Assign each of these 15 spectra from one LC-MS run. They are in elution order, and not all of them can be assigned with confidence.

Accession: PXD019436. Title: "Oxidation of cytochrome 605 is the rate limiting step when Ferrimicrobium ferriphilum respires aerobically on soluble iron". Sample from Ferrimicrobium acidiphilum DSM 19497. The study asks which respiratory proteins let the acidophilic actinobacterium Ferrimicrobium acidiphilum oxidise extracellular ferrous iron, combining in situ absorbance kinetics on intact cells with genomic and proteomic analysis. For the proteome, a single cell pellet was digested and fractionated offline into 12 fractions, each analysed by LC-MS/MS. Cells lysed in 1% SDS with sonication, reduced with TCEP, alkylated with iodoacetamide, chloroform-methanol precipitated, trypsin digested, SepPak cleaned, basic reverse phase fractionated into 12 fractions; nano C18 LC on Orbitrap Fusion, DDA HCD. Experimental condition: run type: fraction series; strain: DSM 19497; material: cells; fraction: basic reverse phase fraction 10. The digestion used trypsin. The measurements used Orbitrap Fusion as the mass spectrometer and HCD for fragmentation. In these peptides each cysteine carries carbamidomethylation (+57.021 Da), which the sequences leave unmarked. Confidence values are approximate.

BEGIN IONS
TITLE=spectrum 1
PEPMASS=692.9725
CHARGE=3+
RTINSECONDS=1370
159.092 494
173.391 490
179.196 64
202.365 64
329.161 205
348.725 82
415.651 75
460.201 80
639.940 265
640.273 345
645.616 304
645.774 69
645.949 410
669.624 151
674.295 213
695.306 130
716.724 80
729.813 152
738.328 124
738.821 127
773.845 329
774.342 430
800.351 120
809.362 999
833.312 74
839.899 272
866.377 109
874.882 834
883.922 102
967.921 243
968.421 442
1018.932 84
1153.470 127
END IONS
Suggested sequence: AAWMAAQGHSFSHGEGSMSK - 90%
Chemical formula: C88H129N27O28S2
Precursor mass error: +0.7 ppm
Matched intensity: 70%
Identified fragments:
159.092: W immonium
329.161: b3
460.201: b4
645.616: y18+++
645.774: y12++
645.949: y18+++ iso1
674.295: y13++
695.306: y7
729.813: y14-NH3++
738.328: y14++
773.845: y15++
774.342: y15++ iso1
800.351: y16-H2O++
809.362: y16++
866.377: y17-NH3++
874.882: y17++
967.921: y18++
968.421: y18++ iso1

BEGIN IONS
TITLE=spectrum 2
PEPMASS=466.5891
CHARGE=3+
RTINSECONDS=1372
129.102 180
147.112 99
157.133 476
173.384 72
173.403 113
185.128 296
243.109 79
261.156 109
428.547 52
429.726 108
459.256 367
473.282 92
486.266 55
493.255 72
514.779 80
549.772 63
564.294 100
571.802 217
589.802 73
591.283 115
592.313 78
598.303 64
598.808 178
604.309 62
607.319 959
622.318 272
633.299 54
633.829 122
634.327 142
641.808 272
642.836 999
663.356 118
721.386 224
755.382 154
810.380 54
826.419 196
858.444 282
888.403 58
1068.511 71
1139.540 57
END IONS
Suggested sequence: LAANGLHVYPTNK - 99%
Chemical formula: C63H100N18O18
Precursor mass error: -0.6 ppm
Matched intensity: 73%
Identified fragments:
129.102: y1-H2O
147.112: y1
157.133: a2
185.128: b2
243.109: internal ANG
261.156: y2
429.726: y7++
459.256: y4
486.266: y8++
514.779: y9++
571.802: y10++
598.808: y11-NH3++
604.309: y5-H2O
607.319: y11++
622.318: y5
633.829: y12-H2O++
634.327: y12-NH3++
642.836: y12++
721.386: y6
858.444: y7

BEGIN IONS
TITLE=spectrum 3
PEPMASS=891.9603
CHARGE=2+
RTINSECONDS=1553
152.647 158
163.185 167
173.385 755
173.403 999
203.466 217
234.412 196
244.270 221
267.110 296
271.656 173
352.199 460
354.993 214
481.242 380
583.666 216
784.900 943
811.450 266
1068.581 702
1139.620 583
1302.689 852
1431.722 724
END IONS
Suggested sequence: TLHEYAGTVVAITHDR - 90%
Chemical formula: C78H123N23O25
Precursor mass error: +0.0 ppm
Matched intensity: 61%
Identified fragments:
267.110: internal HE
352.199: b3
481.242: b4
784.900: y14++
811.450: y7
1068.581: y10
1139.620: y11
1302.689: y12
1431.722: y13

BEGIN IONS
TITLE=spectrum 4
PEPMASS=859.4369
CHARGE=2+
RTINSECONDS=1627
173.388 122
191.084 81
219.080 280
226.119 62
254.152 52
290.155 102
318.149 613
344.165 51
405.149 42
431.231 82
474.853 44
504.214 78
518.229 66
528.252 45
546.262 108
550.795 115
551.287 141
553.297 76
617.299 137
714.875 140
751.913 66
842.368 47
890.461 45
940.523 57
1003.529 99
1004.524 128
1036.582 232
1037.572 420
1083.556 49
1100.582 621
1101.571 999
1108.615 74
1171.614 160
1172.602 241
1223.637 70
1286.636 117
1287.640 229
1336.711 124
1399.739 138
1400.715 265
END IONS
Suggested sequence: MSEVVAVEVEDLEIR - 40%; alternatively MSVEVAVEVEDLEIR - 15%
These differ by one swap of neighbours.
Identified fragments (first sequence):
191.084: a2
219.080: b2
528.252: b5-H2O
546.262: b5
551.287: y9++
617.299: b6
1083.556: y9-H2O
1101.571: y9
1172.602: y10
Further peaks fit a co-eluting peptide: M[Oxidation]AVLDAPPGM[Oxidation]SVQQIK, charge 2, m/z 858.94; its peaks: b3 318.149, b4 431.231, y11 1171.614, y12 1286.636

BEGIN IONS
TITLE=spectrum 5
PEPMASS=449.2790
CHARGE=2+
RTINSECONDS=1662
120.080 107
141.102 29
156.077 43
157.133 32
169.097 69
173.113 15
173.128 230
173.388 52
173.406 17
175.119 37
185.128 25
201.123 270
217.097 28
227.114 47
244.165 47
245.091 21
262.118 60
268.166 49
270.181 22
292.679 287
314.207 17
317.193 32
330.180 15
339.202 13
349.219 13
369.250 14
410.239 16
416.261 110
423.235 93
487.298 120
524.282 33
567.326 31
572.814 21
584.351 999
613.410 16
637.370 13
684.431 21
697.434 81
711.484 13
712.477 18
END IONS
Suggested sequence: SLIPAVAAR - 99%
Chemical formula: C40H72N12O11
Precursor mass error: -1.0 ppm
Matched intensity: 76%
Identified fragments:
141.102: internal PA-CO
169.097: internal PA
173.128: a2
175.119: y1
201.123: b2
268.166: internal PAV
292.679: y6++
314.207: b3
317.193: y3
339.202: internal PAVA
349.219: y7++
410.239: internal PAVAA
416.261: y4
487.298: y5
567.326: y6-NH3
584.351: y6
697.434: y7

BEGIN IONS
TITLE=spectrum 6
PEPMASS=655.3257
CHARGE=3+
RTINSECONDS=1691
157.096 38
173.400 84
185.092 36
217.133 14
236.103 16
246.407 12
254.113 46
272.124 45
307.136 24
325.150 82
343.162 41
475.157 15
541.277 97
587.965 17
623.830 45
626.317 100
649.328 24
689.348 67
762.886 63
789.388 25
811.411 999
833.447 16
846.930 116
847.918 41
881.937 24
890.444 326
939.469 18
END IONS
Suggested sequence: SPSAPFMTSTLQQEAGRR - 90%
Chemical formula: C82H134N26O28S
Precursor mass error: -1.5 ppm
Matched intensity: 84%
Identified fragments:
157.096: a2
185.092: b2
254.113: b3-H2O
272.124: b3
325.150: b4-H2O
343.162: b4
623.830: y11++
626.317: y17+++
649.328: prec-H2O+++
689.348: y12++
762.886: y13++
811.411: y14++
846.930: y15++
881.937: y16-NH3++
890.444: y16++

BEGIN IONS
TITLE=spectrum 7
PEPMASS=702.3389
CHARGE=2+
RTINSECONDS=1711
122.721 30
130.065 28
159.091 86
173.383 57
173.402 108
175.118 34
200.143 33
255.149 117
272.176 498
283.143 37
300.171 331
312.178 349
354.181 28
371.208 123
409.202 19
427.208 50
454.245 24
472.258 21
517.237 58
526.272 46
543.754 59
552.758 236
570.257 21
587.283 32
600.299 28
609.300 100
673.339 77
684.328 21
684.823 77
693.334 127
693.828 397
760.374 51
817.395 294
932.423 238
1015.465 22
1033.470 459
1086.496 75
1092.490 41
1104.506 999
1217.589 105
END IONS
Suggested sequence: WLATDGSFVDHR - 99%
Chemical formula: C63H90N18O19
Precursor mass error: +0.2 ppm
Matched intensity: 90%
Identified fragments:
159.091: W immonium
175.118: y1
272.176: a2
300.171: b2
312.178: y2
371.208: b3
409.202: y7++
427.208: y3
454.245: b4-H2O
472.258: b4
517.237: y9++
526.272: y4
543.754: y10-H2O++
552.758: y10++
587.283: b5
600.299: y11-H2O++
609.300: y11++
673.339: y5
693.334: prec-H2O++
693.828: prec-NH3++
760.374: y6
817.395: y7
932.423: y8
1015.465: y9-H2O
1033.470: y9
1086.496: y10-H2O
1092.490: b10
1104.506: y10
1217.589: y11

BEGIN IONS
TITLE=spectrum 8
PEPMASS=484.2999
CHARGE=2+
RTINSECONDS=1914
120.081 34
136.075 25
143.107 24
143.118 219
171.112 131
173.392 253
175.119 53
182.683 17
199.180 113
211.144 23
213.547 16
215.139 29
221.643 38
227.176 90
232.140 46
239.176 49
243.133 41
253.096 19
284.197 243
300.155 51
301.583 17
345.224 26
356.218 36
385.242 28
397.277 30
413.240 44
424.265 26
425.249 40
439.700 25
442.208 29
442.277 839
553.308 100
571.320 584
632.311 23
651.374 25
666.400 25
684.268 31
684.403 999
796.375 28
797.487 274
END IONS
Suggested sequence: GLILEPIGR - 99%
Chemical formula: C44H78N12O12
Precursor mass error: -1.0 ppm
Matched intensity: 84%
Identified fragments:
143.118: a2
171.112: b2
175.119: y1
199.180: internal LI-CO
211.144: internal PI
215.139: internal LE-CO
221.643: y4++
227.176: internal LI
232.140: y2
243.133: internal LE
284.197: b3
345.224: y3
356.218: internal ILE
397.277: b4
424.265: y4-H2O
425.249: y4-NH3
442.277: y4
553.308: y5-H2O
571.320: y5
684.403: y6
797.487: y7

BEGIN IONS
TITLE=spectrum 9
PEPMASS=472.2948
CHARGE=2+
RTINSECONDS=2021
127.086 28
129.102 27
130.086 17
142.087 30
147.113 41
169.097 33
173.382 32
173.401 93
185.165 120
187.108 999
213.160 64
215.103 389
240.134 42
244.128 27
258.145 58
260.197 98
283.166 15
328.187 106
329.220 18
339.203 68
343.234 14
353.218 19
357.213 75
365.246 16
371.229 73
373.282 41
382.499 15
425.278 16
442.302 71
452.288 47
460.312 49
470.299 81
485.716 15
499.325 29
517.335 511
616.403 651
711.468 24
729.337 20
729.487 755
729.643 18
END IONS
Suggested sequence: DVIVGSLLK - 99%
Chemical formula: C43H78N10O13
Precursor mass error: +0.1 ppm
Matched intensity: 88%
Identified fragments:
129.102: y1-H2O
130.086: y1-NH3
147.113: y1
185.165: internal VI-CO
187.108: a2
213.160: internal VI
215.103: b2
240.134: internal GSL-H2O
244.128: internal VGS
258.145: internal GSL
260.197: y2
328.187: b3
357.213: internal IVGS
365.246: y7++
371.229: internal GSLL
373.282: y3
442.302: y4-H2O
460.312: y4
499.325: y5-H2O
517.335: y5
616.403: y6
729.487: y7

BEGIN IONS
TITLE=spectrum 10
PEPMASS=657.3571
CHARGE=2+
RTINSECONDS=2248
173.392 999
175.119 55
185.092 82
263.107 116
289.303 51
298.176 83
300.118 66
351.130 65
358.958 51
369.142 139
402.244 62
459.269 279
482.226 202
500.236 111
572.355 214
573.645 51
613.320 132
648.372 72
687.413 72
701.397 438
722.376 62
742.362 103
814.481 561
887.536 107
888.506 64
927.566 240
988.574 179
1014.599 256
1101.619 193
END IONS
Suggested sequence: DPSSLLELGVAGR - 99%
Chemical formula: C56H96N16O20
Precursor mass error: +0.7 ppm
Matched intensity: 61%
Identified fragments:
175.119: y1
185.092: a2
300.118: b3
369.142: b4-H2O
402.244: y4
459.269: y5
482.226: b5-H2O
500.236: b5
572.355: y6
613.320: b6
701.397: y7
742.362: b7
814.481: y8
927.566: y9
1014.599: y10
1101.619: y11

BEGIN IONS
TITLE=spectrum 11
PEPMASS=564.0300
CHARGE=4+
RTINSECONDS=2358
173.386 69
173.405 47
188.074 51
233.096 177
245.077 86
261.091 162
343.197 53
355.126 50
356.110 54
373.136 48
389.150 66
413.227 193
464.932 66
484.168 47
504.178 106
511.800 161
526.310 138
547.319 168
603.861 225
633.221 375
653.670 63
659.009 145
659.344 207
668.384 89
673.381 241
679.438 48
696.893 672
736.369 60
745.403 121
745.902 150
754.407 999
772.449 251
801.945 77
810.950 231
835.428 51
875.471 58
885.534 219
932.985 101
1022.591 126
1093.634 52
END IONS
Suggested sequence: MEQDELDGELAHLVFLTHR - 99%
Chemical formula: C98H153N27O32S
Precursor mass error: +0.6 ppm
Matched intensity: 86%
Identified fragments:
233.096: a2
245.077: internal DE
261.091: b2
355.126: internal EQD-H2O
373.136: internal EQD
389.150: b3
413.227: y3
464.932: y12+++
504.178: b4
511.800: y8++
526.310: y4
547.319: y9++
603.861: y10++
633.221: b5
668.384: y11++
673.381: y5
696.893: y12++
745.403: y13-H2O++
745.902: y13-H2O++ iso1
754.407: y13++
772.449: y6
801.945: y14-H2O++
810.950: y14++
875.471: y15++
885.534: y7
932.985: y16++
1022.591: y8
1093.634: y9

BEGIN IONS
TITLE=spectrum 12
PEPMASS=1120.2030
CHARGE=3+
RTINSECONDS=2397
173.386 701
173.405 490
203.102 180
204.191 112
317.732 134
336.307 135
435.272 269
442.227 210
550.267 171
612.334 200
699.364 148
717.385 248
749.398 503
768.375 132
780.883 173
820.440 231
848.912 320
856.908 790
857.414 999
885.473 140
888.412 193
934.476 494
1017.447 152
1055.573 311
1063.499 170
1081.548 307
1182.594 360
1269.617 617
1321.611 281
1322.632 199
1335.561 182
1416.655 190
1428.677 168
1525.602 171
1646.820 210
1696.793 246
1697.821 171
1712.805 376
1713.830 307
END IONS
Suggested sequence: SLITSGASPAAVTTMEEPQAM[Oxidation]STFNAGDAAFLR - 90%
Chemical formula: C143H228N38O51S2
Precursor mass error: +0.4 ppm
Matched intensity: 60%
Identified fragments:
203.102: internal TT
435.272: y3
612.334: b7-H2O
699.364: b8-H2O
717.385: b8
749.398: y7
820.440: y8
856.908: y16++
857.414: y16++ iso1
885.473: b10
934.476: y9
1055.573: b12
1081.548: y10
1182.594: y11
1269.617: y12
1321.611: y25++
1416.655: y13
1646.820: b17
1712.805: y16

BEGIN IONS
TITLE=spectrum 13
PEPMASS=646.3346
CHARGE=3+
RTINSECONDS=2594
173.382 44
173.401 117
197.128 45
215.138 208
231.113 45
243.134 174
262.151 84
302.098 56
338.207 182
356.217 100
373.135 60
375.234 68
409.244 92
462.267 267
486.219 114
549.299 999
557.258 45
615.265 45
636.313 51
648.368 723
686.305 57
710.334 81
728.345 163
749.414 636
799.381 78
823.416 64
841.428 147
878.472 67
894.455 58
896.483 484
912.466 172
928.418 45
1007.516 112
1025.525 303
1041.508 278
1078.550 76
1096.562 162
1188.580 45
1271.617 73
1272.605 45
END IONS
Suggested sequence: EILAGEDLAEFTVSSLSR - 99%
Chemical formula: C84H137N21O31
Precursor mass error: +1.6 ppm
Matched intensity: 89%
Identified fragments:
215.138: a2
243.134: b2
262.151: y2
302.098: internal GED
338.207: b3-H2O
356.217: b3
373.135: internal AGED
375.234: y3
409.244: b4-H2O
462.267: y4
549.299: y5
648.368: y6
710.334: b7-H2O
728.345: b7
749.414: y7
823.416: b8-H2O
841.428: b8
878.472: y8-H2O
894.455: b9-H2O
896.483: y8
912.466: b9
1007.516: y9-H2O
1025.525: y9
1041.508: b10
1078.550: y10-H2O
1096.562: y10
1188.580: b11
1271.617: b12-H2O

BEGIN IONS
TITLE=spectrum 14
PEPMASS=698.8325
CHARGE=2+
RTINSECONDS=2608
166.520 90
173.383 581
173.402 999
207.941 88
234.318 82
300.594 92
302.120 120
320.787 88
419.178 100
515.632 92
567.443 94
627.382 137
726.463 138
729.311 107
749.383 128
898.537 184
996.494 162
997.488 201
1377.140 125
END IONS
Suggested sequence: [Acetyl]-MQVPAVFDYER - 90%
Chemical formula: C63H93N15O19S
Precursor mass error: +0.8 ppm
Matched intensity: 16%
Identified fragments:
302.120: b2
729.311: y5
996.494: y8
997.488: y8 iso1

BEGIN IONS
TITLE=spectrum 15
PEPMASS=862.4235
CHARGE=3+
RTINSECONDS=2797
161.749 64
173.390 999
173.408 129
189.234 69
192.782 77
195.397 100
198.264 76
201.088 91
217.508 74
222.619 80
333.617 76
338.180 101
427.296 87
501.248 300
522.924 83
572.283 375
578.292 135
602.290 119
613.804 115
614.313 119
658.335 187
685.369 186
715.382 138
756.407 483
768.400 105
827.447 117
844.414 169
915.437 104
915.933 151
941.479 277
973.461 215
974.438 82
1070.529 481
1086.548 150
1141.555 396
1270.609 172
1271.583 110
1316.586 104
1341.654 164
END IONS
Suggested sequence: AIASCVIEEISAAEAENAALAYYR - 99%
Chemical formula: C112H177N29O39S
Precursor mass error: +0.3 ppm
Matched intensity: 56%
Identified fragments:
201.088: internal AE
338.180: y2
501.248: y3
572.283: y4
602.290: b6
685.369: y5
715.382: b7
756.407: y6
827.447: y7
844.414: b8
941.479: y8
973.461: b9
1070.529: y9
1086.548: b10
1141.555: y10
1270.609: y11
1341.654: y12